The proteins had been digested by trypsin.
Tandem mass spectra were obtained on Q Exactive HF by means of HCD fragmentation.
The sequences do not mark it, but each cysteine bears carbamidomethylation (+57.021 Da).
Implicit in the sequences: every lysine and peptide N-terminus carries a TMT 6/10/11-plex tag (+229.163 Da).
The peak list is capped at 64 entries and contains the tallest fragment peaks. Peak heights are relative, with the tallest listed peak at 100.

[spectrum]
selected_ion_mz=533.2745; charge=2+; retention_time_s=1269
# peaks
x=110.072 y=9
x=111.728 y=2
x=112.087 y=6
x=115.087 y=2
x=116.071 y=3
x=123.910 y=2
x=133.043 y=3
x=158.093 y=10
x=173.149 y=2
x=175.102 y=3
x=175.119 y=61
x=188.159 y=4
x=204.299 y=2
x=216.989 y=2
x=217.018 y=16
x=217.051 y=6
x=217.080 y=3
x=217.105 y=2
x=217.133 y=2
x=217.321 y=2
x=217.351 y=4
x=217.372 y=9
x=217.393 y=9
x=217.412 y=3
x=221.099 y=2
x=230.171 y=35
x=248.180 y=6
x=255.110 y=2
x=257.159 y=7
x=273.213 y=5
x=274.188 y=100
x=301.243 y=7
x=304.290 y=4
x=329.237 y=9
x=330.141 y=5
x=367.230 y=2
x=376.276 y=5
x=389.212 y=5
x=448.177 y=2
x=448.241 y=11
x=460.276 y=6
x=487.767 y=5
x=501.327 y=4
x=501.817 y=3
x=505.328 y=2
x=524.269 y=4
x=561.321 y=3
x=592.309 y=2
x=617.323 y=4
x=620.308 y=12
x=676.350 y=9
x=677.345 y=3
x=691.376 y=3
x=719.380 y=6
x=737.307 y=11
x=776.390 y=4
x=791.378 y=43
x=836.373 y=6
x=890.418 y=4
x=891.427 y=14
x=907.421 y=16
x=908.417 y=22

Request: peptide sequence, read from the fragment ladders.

Taking the precursor at m/z 533.2745 with its charge of 2+, we get a neutral mass of 1064.534 Da.

b ions in order from the N-terminus, measured from a proton (1.007):
b1 329.237: +328.230 = V with the terminal +229.16
b2 460.276: +131.039 = M
b3 620.308: +160.032 = C(+57.02)
b4 719.380: +99.072 = V
b5 776.390: +57.010 = G
b6 891.427: +115.037 = D
From the end of the b ladder to the whole peptide (MH+, less water): 156.10 = R

The spectrum matches VMCVGDR, whose calculated mass is 1064.531 Da.

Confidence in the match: 95%
Annotation: 175.119: y_1, 230.171: tag ion, 891.427: b_6, 620.308: b_3, 737.307: y_6, 158.093: y_1-17, 329.237: b_1, 301.243: a_1, 112.087: imm(R-17), 719.380: b_4, 460.276: b_2, 330.141: y_3-17, 524.269: precursor-18^2, 776.390: b_5, 133.043: imm(C(cam)), 592.309: a_3